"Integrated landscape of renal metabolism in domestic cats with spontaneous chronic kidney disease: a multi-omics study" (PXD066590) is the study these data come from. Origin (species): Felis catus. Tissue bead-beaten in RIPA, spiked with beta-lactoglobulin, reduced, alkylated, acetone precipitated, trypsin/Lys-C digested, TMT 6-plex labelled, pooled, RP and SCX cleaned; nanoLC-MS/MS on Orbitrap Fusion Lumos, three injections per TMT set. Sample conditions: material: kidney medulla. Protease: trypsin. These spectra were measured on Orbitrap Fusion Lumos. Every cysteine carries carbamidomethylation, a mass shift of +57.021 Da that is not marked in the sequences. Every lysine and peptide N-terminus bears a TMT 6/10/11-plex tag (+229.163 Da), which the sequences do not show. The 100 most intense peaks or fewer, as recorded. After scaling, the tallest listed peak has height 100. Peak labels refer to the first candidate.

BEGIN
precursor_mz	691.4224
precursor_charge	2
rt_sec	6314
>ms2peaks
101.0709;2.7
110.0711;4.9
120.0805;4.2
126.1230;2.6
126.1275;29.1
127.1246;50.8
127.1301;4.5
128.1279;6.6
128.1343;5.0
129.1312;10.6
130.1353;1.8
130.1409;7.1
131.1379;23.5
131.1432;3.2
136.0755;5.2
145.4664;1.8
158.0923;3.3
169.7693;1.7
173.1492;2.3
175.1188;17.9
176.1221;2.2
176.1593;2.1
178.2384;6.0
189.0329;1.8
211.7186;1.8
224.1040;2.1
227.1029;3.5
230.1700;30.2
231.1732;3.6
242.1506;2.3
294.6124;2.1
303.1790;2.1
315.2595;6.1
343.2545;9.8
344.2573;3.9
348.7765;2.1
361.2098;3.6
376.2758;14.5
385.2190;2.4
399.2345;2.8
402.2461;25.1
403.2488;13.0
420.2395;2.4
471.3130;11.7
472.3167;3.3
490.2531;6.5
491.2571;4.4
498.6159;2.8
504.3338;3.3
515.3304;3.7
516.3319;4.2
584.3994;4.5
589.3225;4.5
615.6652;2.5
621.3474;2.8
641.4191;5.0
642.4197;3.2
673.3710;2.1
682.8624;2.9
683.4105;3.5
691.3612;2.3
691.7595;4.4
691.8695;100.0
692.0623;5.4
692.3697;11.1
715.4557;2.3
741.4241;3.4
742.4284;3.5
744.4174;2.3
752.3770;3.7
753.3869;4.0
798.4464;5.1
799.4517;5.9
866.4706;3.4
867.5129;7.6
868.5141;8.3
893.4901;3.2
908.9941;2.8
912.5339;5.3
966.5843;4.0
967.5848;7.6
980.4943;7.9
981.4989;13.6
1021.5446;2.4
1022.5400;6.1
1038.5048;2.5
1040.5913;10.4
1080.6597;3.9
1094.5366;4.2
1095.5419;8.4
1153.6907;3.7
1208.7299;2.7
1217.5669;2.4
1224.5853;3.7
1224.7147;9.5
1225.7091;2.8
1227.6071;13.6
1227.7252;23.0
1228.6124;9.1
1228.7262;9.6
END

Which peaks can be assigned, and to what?
175.1188 y1 | 303.1790 y2 | 515.3304 y4 | 741.4241 y6 | 798.4464 y7 | 343.2545 b1 | 471.3130 b2 | 584.3994 b3 | 641.4191 b4 | 867.5129 b6 | 966.5843 b7 | 158.0923 y1-NH3 | 399.2345 y3-NH3 | 315.2595 a1 | 101.0709 immonium Q | 230.1700 cleaved tag | 126.1230 reporter ion | 126.1275 reporter ion | 127.1246 reporter ion | 127.1301 reporter ion | 128.1279 reporter ion | 128.1343 reporter ion | 129.1312 reporter ion | 130.1353 reporter ion | 130.1409 reporter ion | 131.1379 reporter ion | 131.1432 reporter ion | 176.1221 y1 M+1 | 231.1732 cleaved tag M+1 | 344.2573 b1 M+1 | 472.3167 b2 M+1 | 642.4197 b4 M+1 | 868.5141 b6 M+1

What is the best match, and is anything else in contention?
LQLGPEVLQR
Confidence: confident, 99%
Other candidates: none in contention

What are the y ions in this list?
y1, y2, y4, y6 and y7.

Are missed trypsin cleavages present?
No missed sites.

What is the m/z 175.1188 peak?
The identity of the m/z 175.1188 peak is y1: the last residue (R), charge 1+.